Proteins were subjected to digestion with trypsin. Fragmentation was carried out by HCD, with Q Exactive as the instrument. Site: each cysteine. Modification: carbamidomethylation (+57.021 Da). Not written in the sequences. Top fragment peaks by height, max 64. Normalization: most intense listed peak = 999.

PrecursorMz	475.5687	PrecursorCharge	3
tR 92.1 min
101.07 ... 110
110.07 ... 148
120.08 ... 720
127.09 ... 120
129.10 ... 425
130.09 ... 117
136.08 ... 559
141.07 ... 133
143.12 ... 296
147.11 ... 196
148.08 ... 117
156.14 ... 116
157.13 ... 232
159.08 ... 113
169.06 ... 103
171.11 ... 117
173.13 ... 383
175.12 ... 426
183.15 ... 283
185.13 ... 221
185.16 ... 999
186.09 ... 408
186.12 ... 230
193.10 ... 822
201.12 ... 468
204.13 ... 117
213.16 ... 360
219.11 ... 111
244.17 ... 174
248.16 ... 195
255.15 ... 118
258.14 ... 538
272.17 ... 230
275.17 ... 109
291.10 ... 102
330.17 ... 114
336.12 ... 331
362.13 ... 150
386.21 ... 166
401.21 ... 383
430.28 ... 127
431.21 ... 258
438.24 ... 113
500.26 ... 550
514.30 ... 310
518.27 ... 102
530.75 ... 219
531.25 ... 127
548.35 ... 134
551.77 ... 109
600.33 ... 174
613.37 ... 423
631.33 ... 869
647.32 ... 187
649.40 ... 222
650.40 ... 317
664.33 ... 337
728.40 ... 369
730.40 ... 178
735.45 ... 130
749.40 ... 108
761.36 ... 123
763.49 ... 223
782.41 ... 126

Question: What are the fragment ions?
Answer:
175.12 → y1+
272.17 → y2+
386.21 → y3+
500.26 → y4+
647.32 → y5+
761.36 → y6+
185.13 → b2+
664.33 → b6+
255.15 → y2-NH3+
157.13 → a2+
120.08 → imm F
136.08 → imm Y

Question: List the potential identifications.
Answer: LATTYNNFNNPR
Estimated probability: 99%

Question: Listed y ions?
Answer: y1, y2, y3, y4, y5 and y6.

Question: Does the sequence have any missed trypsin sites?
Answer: Zero missed sites.

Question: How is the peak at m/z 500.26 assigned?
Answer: m/z: 500.26 | Ion: y4+ | Description: the last 4 residues (NNPR), charge 1+

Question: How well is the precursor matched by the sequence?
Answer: Using the theoretical m/z of 475.5688, one obtains an error of -0.1 ppm.